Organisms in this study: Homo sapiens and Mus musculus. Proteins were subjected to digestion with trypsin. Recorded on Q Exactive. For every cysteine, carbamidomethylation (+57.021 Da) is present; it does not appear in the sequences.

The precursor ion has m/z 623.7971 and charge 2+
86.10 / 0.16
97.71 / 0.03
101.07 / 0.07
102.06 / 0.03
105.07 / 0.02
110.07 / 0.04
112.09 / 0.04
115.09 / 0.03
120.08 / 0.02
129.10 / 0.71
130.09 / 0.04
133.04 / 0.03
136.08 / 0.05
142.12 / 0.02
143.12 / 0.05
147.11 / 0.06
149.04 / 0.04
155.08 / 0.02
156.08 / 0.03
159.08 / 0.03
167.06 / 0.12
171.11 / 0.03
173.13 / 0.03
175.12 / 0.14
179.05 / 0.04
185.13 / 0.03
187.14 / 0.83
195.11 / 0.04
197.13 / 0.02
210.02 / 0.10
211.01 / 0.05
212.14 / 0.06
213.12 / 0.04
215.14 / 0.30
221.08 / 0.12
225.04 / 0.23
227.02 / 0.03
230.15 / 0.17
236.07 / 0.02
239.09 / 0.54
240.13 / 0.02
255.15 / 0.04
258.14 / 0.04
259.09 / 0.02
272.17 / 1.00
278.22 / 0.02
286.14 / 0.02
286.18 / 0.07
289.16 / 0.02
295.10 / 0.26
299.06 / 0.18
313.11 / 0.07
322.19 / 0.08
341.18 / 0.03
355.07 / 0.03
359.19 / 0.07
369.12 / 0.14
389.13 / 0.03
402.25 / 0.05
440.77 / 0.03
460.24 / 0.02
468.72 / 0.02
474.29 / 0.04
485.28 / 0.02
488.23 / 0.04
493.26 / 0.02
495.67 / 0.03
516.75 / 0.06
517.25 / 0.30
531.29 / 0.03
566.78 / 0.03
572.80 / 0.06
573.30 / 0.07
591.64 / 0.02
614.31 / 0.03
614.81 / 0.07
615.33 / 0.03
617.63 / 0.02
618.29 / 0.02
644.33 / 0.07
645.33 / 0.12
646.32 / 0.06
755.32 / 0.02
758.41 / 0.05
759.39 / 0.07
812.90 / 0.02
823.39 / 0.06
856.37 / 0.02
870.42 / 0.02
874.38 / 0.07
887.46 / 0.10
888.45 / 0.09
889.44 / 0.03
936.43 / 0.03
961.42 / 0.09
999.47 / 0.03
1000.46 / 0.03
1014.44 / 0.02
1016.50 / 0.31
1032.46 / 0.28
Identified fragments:
m/z 175.12: y1
m/z 272.17: y2
m/z 644.33: y6
m/z 874.38: y8
m/z 961.42: y9
m/z 1032.46: y10
m/z 215.14: b2
m/z 286.18: b3
m/z 488.23: b5
m/z 255.15: y2-NH3
m/z 856.37: y8-H2O
m/z 1014.44: y10-H2O
m/z 197.13: b2-H2O
m/z 187.14: a2
m/z 460.24: a5
m/z 240.13: GTV-H2O internal
m/z 258.14: GTV internal
m/z 389.13: ASDD internal
m/z 86.10: imm(L/I)
m/z 112.09: imm(R-NH3)
Matches:
#1 TIASDDGTVDPR, probability 99%
Modified residues: none
Calculated monoisotopic mass: 1245.5837 Da
Precursor error: -3.3 ppm
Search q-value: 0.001
Protein's organism: Mus musculus
Neutral mass: 1245.580 Da
Termini: one end was not made by the enzyme